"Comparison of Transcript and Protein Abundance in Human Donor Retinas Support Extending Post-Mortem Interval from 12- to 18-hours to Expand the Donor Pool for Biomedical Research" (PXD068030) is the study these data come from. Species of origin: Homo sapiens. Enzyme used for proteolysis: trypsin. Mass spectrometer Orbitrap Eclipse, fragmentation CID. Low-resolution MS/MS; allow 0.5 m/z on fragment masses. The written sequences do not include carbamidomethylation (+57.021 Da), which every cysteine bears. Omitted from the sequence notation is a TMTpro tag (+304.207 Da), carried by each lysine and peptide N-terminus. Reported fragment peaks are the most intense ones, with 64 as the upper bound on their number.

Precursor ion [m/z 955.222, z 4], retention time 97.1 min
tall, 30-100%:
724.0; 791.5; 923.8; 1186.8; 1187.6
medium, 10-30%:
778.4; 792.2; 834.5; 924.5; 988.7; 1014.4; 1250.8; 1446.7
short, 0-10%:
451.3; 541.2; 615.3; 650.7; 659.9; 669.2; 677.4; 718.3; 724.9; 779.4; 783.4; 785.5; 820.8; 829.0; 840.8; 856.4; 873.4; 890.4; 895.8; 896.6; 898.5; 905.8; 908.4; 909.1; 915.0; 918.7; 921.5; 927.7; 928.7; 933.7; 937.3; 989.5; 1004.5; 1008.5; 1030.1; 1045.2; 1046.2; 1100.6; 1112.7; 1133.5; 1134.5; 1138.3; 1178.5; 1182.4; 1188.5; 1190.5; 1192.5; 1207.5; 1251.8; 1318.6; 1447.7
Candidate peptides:
#1 NEETPEEGQQPWLCGESFTLADVSLAVTLHR 90%
Mods: only the fixed ones
Elemental formula: C160[13C]7H258N42[15N]2O56S
Explained intensity: 51%
Bonds covered: 11 of 30
Protein match: Ganglioside-induced differentiation-associated protein 1 (GDAP1, Q8TB36)
Organism: Homo sapiens
Observed mass: 3816.859 Da
Residues the ladder does not order: N1-E3, P5-E6, P11-W12, G15-V23, S24-R31
Assigned peaks:
677.4	b3
724.0	b10++
778.4	b4
779.4	b4 isotope
791.5	y21+++ or y7-H2O
834.5	y22+++
896.6	y8
908.4	y17++
988.7	y18++
1004.5	b6
1014.4	y27+++
1045.2	y19++
1133.5	b7
1134.5	b7 isotope
1186.8	y21++
1190.5	b8
1250.8	y22++
1318.6	b9
1446.7	b10
1447.7	b10 isotope